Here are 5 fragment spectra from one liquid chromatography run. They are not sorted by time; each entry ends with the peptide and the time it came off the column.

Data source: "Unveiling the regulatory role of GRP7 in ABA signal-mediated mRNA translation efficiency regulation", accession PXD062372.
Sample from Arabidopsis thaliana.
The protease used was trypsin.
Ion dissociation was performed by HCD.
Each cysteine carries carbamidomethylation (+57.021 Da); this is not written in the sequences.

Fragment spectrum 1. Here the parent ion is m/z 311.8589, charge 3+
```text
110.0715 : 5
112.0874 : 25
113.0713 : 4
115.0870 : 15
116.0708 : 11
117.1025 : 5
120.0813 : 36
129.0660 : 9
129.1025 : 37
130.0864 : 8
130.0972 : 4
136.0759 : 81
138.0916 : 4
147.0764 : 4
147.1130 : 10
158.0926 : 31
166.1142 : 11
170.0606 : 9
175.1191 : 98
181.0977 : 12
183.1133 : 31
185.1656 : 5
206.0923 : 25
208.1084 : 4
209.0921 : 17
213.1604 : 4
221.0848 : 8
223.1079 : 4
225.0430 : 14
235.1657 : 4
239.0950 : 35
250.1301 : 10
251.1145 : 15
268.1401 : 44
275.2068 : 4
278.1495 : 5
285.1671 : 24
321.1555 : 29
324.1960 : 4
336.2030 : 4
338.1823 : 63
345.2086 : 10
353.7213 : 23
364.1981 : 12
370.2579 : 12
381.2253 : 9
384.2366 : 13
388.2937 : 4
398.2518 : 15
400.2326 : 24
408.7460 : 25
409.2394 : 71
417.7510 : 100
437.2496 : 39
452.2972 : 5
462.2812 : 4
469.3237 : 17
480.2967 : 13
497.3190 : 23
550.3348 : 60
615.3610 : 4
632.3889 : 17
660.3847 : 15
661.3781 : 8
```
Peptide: VQRLVYR - 0.99
Annotation: 112.09 immonium R-NH3; 136.08 immonium Y; 158.09 y1-NH3; 175.12 y1; 185.17 internal LV-CO; 213.16 internal LV; 285.17 internal QR; 321.16 y2-NH3; 338.18 y2; 345.21 y5-NH3++; 353.72 y5++; 384.24 b3; 398.25 internal QRL; 409.24 y6-NH3++; 417.75 y6++; 437.25 y3; 469.32 a4; 480.30 b4-NH3; 497.32 b4; 550.33 y4
Eluted at 12.6 min

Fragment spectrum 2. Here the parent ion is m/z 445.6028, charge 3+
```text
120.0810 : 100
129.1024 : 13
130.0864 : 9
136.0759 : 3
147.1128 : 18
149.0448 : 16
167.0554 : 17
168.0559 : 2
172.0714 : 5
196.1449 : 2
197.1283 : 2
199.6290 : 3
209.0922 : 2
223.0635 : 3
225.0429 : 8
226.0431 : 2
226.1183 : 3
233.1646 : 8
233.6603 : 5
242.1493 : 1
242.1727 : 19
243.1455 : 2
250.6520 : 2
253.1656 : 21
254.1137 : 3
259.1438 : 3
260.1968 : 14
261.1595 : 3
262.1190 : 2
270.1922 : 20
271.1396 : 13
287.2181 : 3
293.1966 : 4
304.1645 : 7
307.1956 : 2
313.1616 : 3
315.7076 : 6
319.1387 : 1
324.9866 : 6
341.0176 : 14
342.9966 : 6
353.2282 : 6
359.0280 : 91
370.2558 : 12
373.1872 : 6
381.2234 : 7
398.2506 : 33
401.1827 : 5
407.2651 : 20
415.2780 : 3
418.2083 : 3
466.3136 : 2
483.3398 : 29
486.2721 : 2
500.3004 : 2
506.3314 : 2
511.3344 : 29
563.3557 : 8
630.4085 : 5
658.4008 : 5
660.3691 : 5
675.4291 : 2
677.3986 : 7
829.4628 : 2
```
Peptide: LRQIFNGVFLK - 0.99
Annotation: 120.08 immonium F; 129.10 y1-H2O; 130.09 y1-NH3; 147.11 y1; 172.07 internal NG; 199.63 b3++; 233.16 internal IF-CO; 242.15 internal QI; 253.17 b2-NH3; 260.20 y2; 261.16 internal IF; 262.12 internal FN; 270.19 b2; 271.14 internal NGV; 304.16 internal GVF; 319.14 internal FNG; 370.26 a3; 381.22 b3-NH3; 398.25 b3; 407.27 y3; 418.21 internal FNGV; 483.34 a4; 506.33 y4; 511.33 b4; 563.36 y5; 630.41 a5; 658.40 b5; 660.37 y6-NH3; 677.40 y6; 829.46 b7
Eluted at 48.5 min

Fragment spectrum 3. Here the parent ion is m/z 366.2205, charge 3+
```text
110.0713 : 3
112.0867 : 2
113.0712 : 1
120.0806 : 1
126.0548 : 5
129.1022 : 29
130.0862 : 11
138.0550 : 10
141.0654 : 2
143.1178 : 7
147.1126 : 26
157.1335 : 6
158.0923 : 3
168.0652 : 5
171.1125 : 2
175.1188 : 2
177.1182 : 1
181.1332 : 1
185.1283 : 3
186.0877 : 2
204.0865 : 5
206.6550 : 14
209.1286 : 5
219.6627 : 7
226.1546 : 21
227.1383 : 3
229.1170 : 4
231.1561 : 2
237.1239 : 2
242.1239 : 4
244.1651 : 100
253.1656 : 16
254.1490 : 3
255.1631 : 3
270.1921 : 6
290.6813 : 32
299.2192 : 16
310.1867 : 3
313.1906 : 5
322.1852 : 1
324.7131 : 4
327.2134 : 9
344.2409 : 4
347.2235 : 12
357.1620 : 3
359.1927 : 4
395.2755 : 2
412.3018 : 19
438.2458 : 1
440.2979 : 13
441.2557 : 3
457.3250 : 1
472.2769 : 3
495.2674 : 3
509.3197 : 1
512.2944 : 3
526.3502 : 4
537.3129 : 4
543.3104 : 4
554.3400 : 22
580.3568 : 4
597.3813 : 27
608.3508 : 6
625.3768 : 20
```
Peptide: IRGINAIDPK - 0.99
Annotation: 112.09 immonium R-NH3; 129.10 y1-H2O; 130.09 y1-NH3; 143.12 internal GI-CO; 147.11 y1; 157.13 internal AI-CO; 158.09 internal NA-CO; 171.11 internal GI; 185.13 internal AI; 186.09 internal NA; 226.15 y2-H2O; 227.14 y2-NH3; 229.12 internal ID; 244.17 y2; 253.17 b2-NH3; 270.19 b2; 299.22 a3; 310.19 b3-NH3; 313.19 b6++; 327.21 b3; 359.19 y3; 412.30 a4; 440.30 b4; 441.26 internal RGIN; 472.28 y4; 537.31 b5-NH3; 543.31 y5; 554.34 b5; 597.38 a6; 608.35 b6-NH3; 625.38 b6
Eluted at 20.1 min

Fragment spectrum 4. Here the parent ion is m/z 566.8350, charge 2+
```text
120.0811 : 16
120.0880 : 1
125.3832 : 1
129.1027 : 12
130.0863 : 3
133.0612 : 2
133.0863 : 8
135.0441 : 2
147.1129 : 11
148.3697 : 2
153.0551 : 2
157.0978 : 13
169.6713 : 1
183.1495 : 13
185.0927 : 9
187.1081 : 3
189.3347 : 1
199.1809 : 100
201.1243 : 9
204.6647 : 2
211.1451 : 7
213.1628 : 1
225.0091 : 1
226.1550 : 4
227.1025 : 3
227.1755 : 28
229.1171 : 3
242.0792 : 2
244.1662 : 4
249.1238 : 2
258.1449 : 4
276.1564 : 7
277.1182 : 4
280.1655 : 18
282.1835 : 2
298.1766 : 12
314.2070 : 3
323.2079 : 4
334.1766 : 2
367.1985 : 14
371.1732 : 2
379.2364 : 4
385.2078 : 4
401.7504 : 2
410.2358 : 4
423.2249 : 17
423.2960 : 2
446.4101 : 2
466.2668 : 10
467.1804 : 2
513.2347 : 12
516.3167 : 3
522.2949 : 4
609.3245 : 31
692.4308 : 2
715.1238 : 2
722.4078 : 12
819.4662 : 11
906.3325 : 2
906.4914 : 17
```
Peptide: LISPLSVFEK - 0.99
Annotation: 120.08 immonium F; 129.10 y1-H2O; 130.09 y1-NH3; 147.11 y1; 157.10 internal SP-CO; 183.15 internal PL-CO; 185.09 internal SP; 187.11 internal SV; 199.18 a2; 201.12 internal IS; 211.15 internal PL; 227.18 b2; 249.12 internal FE-CO; 258.14 y2-H2O; 276.16 y2; 277.12 internal FE; 280.17 internal ISP-H2O; 298.18 internal ISP; 314.21 b3; 334.18 internal SVF; 385.21 internal SPLS; 410.24 y7++; 423.22 y3; 522.29 y4; 609.32 y5; 692.43 b7-H2O; 722.41 y6; 819.47 y7; 906.49 y8
Eluted at 62.8 min

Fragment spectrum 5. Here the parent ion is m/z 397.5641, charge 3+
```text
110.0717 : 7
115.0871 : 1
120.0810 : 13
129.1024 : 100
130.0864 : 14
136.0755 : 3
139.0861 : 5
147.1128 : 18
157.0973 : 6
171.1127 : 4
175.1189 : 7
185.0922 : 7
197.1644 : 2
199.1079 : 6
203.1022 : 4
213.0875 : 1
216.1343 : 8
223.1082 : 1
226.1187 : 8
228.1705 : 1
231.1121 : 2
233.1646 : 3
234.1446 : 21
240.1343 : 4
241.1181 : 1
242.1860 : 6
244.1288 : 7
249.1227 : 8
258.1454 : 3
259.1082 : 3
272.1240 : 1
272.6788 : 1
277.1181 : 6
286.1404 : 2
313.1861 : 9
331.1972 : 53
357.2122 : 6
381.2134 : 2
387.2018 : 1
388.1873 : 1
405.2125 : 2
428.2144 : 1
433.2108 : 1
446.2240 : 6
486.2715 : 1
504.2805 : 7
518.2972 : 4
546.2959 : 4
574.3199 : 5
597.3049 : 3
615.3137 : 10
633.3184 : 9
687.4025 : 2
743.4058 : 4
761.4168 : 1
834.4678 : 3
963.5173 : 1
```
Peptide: VKEFLKDPSK - 0.99
Annotation: 120.08 immonium F; 129.10 y1-H2O; 130.09 y1-NH3; 147.11 y1; 157.10 y3-H2O++; 185.09 internal PS; 213.09 internal DP; 216.13 y2-H2O; 228.17 b2; 234.14 y2; 240.13 internal KE-H2O; 242.19 internal LK; 244.13 b4-NH3++; 249.12 internal EF-CO; 258.15 internal KE; 259.11 internal EF-H2O; 277.12 internal EF; 313.19 y3-H2O; 331.20 y3; 357.21 b3; 387.20 internal KEF-H2O; 405.21 internal KEF; 428.21 y4-H2O; 446.22 y4; 486.27 b4-H2O; 504.28 b4; 518.30 internal KEFL; 574.32 y5; 687.40 y6; 834.47 y7; 963.52 y8
Eluted at 12.8 min